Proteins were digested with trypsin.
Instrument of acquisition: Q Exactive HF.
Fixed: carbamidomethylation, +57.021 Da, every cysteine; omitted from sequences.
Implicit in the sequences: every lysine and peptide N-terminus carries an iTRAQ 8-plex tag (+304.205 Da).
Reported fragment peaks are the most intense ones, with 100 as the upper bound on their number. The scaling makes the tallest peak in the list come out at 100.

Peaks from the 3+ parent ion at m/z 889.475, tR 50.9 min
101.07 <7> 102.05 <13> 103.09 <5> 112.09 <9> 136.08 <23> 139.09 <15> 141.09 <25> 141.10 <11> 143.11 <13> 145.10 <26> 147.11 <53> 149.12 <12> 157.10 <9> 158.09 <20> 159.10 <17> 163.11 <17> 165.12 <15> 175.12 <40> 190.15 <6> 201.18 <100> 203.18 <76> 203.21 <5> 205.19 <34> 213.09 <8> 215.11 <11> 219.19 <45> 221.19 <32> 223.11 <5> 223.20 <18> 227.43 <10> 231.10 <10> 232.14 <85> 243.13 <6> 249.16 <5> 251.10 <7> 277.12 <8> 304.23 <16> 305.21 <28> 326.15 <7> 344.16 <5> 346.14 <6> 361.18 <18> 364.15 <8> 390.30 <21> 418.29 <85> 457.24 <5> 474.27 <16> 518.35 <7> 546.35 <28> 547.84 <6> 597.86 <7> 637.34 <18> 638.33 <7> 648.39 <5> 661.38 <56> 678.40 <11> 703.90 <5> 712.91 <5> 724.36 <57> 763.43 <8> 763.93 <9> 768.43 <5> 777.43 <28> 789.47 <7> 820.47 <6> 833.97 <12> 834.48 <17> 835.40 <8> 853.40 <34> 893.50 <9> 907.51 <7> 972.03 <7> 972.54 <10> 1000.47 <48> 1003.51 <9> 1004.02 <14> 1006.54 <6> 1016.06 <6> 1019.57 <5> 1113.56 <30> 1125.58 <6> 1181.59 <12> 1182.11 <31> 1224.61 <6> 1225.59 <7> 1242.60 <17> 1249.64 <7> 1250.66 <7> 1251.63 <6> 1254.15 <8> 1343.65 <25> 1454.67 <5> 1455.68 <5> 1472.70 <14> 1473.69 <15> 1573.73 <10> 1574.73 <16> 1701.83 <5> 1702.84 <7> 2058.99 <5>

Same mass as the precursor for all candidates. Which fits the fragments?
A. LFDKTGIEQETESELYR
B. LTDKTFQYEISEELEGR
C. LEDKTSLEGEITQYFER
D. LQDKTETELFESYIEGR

The answer is D. Matched b and y ion counts: 2 for A, 5 for B, 3 for C and 23 for D.

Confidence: very strong
Peak labels:
175.12 → y1
232.14 → y2
361.18 → y3
474.27 → y4
637.34 → y5
724.36 → y6
853.40 → y7
1000.47 → y8
1113.56 → y9
1242.60 → y10
1343.65 → y11
1472.70 → y12
1573.73 → y13
1003.51 → y14^2+
418.29 → b1
546.35 → b2
661.38 → b3
597.86 → b5^2+
712.91 → b7^2+
777.43 → b8^2+
833.97 → b9^2+
907.51 → b10^2+
972.03 → b11^2+
158.09 → y1-17
215.11 → y2-17
344.16 → y3-17
457.24 → y4-17
835.40 → y7-18
1224.61 → y10-18
1225.59 → y10-17
1454.67 → y12-18
1455.68 → y12-17
703.90 → b7-18^2+
768.43 → b8-18^2+
1006.54 → b12-18^2+
390.30 → a1
518.35 → a2
213.09 → int(TE-18)
223.11 → int(SY-28)
231.10 → int(TE)
243.13 → int(EL)
251.10 → int(SY)
277.12 → int(FE)
346.14 → int(FES-18)
364.15 → int(FES)
101.07 → Imm-Q
102.05 → Imm-E
112.09 → Imm-R-17
136.08 → Imm-Y
972.54 → b11^2+ isotope
1473.69 → y12 isotope
1574.73 → y13 isotope